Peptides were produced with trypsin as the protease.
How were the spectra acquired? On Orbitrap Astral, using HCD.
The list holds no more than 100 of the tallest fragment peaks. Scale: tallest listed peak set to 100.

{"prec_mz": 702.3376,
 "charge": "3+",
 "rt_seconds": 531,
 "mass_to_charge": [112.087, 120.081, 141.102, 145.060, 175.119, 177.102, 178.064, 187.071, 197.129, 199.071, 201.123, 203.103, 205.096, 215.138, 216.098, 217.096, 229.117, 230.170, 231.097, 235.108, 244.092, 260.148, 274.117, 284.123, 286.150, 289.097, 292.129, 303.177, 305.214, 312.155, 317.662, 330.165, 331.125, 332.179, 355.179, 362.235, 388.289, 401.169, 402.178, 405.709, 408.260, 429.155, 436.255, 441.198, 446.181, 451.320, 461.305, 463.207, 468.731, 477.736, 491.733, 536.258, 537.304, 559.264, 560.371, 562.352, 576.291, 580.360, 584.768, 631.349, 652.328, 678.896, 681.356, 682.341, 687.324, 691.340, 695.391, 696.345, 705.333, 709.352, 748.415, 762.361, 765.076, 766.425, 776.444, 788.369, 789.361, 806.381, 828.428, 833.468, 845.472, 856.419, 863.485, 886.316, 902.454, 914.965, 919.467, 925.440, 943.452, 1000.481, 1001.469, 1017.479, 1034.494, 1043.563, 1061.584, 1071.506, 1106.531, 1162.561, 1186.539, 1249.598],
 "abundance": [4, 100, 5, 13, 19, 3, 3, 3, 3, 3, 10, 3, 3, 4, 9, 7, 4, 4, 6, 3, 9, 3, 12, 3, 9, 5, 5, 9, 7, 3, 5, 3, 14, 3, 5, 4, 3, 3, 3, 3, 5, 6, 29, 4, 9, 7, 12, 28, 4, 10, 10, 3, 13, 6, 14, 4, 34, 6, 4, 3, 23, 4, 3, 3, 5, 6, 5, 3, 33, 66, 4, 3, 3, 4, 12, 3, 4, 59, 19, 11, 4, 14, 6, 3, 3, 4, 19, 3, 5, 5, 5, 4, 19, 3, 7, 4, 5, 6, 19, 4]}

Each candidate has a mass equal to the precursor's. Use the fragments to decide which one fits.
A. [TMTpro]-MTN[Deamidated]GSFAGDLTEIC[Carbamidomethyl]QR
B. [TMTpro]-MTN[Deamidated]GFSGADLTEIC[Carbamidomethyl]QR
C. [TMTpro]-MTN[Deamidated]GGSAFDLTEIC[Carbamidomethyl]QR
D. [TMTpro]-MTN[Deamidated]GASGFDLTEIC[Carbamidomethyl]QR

B fits best. Count the b and y ions that match: 16 for A, 19 for B, 14 for C and 14 for D.

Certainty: very high
Fragment ions: {"imm R-17": 112.087, "imm F": 120.081, "internal-SG": 145.060, "y1": 175.119, "internal-GF-28": 177.102, "internal-AD": 187.071, "internal-LT-18": 197.129, "internal-DL-28": 201.123, "internal-TE-28": 203.103, "internal-GF": 205.096, "internal-LT": 215.138, "internal-SGA": 216.098, "internal-FS-18": 217.096, "internal-DL": 229.117, "internal-TE": 231.097, "internal-FS": 235.108, "internal-GAD": 244.092, "internal-GFS-18": 274.117, "y2-17": 286.150, "internal-C[Carbamidomethyl]Q": 289.097, "internal-GFS": 292.129, "y2": 303.177, "whole tag": 305.214, "internal-DLT-18": 312.155, "internal-DLT": 330.165, "internal-SGAD": 331.125, "internal-IC[Carbamidomethyl]Q": 402.178, "a1": 408.260, "b1": 436.255, "y3-17": 446.181, "y3": 463.207, "b2": 537.304, "y4-17": 559.264, "y4": 576.291, "b3": 652.328, "a4": 681.356, "y5-18": 687.324, "b4-18": 691.340, "precursor-18(3+)": 696.345, "y5": 705.333, "b4": 709.352, "y6-18": 788.369, "y6-17": 789.361, "y6": 806.381, "a5": 828.428, "b5": 856.419, "y7-17": 902.454, "y7": 919.467, "b6-18": 925.440, "b6": 943.452, "b7": 1000.481, "y8-17": 1017.479, "y8": 1034.494, "b8": 1071.506, "y10": 1162.561, "b9": 1186.539, "y11": 1249.598}